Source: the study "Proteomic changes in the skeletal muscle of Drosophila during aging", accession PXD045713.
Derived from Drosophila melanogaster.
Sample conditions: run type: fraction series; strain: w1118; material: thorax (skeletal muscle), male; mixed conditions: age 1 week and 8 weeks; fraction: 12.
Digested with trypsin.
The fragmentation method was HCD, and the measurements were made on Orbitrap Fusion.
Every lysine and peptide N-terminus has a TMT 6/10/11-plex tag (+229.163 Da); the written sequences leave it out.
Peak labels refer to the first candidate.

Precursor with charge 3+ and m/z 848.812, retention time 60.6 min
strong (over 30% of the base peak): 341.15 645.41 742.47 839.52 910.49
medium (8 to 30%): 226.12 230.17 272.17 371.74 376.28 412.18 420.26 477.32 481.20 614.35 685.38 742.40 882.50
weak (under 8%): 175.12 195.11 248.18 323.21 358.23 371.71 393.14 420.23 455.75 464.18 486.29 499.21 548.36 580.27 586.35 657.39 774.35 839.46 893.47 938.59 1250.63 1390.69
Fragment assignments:
376.28  y1 +K
477.32  y2 +T
548.36  y3 +A
645.41  y4 +P
323.21  y4²⁺
742.47  y5 +P
371.74  y5²⁺
839.52  y6 +P
420.26  y6²⁺
938.59  y7 +V
358.23  b1 +Q
486.29  b2 +Q
614.35  b3 +Q
685.38  b4 +A
742.40  b5 +G
839.46  b6 +P
910.49  b7 +A
1250.63  b10 +PQD
893.47  b7-NH3
1390.69  b12-H2O
586.35  a3
657.39  a4
882.50  a7
195.11  internal PP
226.12  internal PQ
341.15  internal PQD
412.18  internal APQD
499.21  internal PQDAS
580.27  internal PAPQDA
230.17  tag ion
Peptide candidates:
* QQQAGPAPQDASVVVPPPATK, near certain
Formula: C107[13C]8H188N28[15N]2O34; Calculated monoisotopic mass: 2543.4113 Da; Share of listed intensity explained: 91%; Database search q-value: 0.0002; Source protein: Adenosylhomocysteinase-like 1 (AhcyL1, Q9VZX9); Protein positions: 20-40; Neutral mass: 2543.414 Da; Order taken from the database: P8-D10, A11-V14